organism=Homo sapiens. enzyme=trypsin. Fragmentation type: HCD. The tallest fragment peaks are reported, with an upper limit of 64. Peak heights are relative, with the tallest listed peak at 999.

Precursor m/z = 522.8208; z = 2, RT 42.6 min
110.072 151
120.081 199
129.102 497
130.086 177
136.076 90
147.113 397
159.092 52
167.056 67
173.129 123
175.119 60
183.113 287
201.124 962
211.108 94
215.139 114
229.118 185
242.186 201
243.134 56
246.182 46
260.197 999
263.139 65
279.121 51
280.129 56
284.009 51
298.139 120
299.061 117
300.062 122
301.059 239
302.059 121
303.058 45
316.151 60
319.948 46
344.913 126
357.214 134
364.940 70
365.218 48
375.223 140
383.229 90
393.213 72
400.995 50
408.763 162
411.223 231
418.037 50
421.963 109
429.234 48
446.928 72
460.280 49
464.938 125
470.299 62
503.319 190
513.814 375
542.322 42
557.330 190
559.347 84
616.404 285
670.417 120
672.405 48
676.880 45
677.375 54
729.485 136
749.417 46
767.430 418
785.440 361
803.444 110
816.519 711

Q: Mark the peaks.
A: 260.197 = y2 | 201.124 = a2 | 816.519 = y7 | 129.102 = y1-H2O | 767.430 = b7-H2O | 147.113 = y1 | 513.814 = precursor-H2O++ | 785.440 = b7 | 616.404 = y5 | 411.223 = b4-H2O | 242.186 = y2-H2O | 503.319 = y4 | 229.118 = b2 | 130.086 = y1-NH3 | 408.763 = y7++ | 375.223 = y3 | 729.485 = y6 | 357.214 = y3-H2O | 670.417 = b6 | 298.139 = b3-H2O | 211.108 = b2-H2O | 470.299 = int. LLKD | 316.151 = b3 | 429.234 = b4 | 542.322 = b5

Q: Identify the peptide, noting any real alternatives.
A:
* EVSLLKDLK (99%)